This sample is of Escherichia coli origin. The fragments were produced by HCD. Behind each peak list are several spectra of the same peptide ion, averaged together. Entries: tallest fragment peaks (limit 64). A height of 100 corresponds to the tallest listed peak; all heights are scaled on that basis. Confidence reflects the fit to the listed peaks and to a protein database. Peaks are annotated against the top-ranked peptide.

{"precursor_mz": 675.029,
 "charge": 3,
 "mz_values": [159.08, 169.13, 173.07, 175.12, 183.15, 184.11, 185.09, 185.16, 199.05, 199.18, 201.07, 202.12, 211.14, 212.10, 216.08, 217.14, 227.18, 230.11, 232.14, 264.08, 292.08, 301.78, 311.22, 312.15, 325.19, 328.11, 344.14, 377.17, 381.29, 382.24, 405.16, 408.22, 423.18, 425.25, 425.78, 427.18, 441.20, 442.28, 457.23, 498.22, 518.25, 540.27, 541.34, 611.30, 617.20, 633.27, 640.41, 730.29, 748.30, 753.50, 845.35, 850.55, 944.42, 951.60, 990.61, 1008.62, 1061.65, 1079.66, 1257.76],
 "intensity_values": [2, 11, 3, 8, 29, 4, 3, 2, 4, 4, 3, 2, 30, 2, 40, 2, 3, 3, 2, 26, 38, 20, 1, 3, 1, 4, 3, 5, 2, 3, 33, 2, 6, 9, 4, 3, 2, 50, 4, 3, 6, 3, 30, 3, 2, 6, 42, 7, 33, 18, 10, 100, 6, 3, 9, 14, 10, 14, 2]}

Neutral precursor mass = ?
(m/z − 1.00728) × 3 = 2022.065 Da.

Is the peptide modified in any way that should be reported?
Yes: carbamidomethylation on C1.

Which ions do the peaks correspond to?
175.12 [y1 +R]; 232.14 [y2 +G]; 442.28 [y4 +PL]; 541.34 [y5 +V]; 640.41 [y6 +V]; 753.50 [y7 +L]; 850.55 [y8 +P]; 425.78 [y8^2]; 951.60 [y9 +T]; 1008.62 [y10 +G]; 1079.66 [y11 +A]; 292.08 [b2 +C[Carbamidomethyl]M]; 405.16 [b3 +I]; 518.25 [b4 +I]; 633.27 [b5 +D]; 748.30 [b6 +D]; 845.35 [b7 +P]; 944.42 [b8 +V]; 425.25 [y4-17]; 990.61 [y10-18]; 1061.65 [y11-18]; 1257.76 [y13-18]; 730.29 [b6-18]; 264.08 [a2]; 377.17 [a3]; 159.08 [int GT]; 183.15 [int PL-28]; 199.18 [int II-28]; 211.14 [int PL]; 212.10 [int AGT-18]; 227.18 [int II]; 230.11 [int AGT]; 312.15 [int DPV]; 325.19 [int PVAG]; 328.11 [int DDP]; 344.14 [int IDD]; 427.18 [int DDPV]; 441.20 [int IDDP]; 457.23 [int IIDD]

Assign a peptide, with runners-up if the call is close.
C[Carbamidomethyl]MIIDDPVAGTPLVVPLGR, very strong

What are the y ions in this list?
y1, y2, y4, y5, y6, y7, y8, y9, y10 and y11.

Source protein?
Ferric enterobactin transport ATP-binding protein FepC (fepC, P23878), residues 245 to 263.